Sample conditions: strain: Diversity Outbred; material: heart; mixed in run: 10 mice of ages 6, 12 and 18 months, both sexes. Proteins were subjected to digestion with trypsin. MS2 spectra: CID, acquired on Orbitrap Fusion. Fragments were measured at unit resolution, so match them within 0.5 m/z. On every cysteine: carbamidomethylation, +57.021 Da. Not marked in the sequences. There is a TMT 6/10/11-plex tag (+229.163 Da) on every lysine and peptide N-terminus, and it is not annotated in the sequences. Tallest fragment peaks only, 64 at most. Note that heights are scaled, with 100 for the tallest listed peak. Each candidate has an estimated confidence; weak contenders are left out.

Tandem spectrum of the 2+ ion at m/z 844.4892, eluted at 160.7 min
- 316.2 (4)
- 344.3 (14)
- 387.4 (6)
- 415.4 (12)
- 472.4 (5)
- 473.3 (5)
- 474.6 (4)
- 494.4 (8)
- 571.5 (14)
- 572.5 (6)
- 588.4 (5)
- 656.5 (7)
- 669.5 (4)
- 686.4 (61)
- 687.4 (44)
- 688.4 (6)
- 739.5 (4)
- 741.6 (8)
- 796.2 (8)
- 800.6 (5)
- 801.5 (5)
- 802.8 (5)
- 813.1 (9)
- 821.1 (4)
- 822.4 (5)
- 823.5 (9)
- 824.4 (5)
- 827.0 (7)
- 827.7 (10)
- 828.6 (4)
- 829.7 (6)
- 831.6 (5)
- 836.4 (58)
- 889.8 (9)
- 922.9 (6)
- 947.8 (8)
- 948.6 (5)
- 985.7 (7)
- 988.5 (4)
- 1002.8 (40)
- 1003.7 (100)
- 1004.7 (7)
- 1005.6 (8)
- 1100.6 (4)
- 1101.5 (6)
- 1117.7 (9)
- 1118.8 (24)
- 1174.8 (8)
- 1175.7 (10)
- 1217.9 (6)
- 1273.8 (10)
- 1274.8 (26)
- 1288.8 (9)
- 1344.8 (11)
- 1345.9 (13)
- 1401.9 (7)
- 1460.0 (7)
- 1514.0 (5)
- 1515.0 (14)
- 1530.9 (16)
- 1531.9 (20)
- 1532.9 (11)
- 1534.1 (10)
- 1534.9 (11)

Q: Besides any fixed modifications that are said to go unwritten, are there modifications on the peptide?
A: No.

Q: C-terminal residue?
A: R, that is, arginine.

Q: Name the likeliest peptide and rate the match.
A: NAGVDNFGLGLLLR
Certainty: 0.99
Alternative assignments: none in contention

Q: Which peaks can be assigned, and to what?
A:
- 316.2: a1
- 344.3: b1
- 387.4: a2
- 415.4: b2
- 472.4: b3
- 571.5: y5 or b4
- 669.5: b5-NH3
- 686.4: b5
- 741.6: y7
- 800.6: b6
- 836.4: p-NH3²⁺
- 985.7: y9-NH3
- 1002.8: y9
- 1117.7: b9 or y10
- 1174.8: b10
- 1273.8: y12
- 1344.8: y13
- 1514.0: b13

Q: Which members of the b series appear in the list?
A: b1, b2, b3, b5, b6, b10 and b13.

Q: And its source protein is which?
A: Succinyl-CoA:3-ketoacid coenzyme A transferase 1, mitochondrial (Oxct1, Q9D0K2), residues 91 to 104.

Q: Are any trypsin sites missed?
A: No, none.

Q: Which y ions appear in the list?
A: y7, y9, y12 and y13.